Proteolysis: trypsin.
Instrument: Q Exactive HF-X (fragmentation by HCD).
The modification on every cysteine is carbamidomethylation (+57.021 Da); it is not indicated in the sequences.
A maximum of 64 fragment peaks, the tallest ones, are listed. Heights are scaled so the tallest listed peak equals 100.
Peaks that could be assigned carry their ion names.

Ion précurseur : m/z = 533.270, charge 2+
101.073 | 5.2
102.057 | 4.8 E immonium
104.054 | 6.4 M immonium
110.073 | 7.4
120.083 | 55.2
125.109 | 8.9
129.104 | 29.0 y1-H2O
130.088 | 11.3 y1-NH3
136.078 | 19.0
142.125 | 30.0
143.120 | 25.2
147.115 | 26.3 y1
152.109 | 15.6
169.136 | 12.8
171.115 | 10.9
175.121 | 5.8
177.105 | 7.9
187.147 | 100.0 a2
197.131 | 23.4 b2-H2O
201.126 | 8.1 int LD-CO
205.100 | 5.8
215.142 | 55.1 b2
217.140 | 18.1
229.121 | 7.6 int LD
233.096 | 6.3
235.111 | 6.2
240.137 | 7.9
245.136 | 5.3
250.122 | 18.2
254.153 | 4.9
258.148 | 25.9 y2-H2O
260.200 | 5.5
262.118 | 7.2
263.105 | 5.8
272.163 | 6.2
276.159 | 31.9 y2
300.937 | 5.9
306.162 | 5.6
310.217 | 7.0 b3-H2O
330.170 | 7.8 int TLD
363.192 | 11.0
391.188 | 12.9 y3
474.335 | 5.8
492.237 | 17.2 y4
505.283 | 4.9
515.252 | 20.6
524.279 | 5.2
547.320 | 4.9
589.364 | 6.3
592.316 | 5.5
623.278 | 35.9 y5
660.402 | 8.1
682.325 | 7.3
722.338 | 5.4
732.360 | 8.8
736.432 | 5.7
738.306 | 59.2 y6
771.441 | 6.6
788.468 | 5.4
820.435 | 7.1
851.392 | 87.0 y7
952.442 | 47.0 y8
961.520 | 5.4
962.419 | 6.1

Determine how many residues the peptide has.
It contains 9 residues.

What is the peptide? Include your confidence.
1) LTLDMTDEK	confident

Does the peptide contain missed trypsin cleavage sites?
The peptide contains none.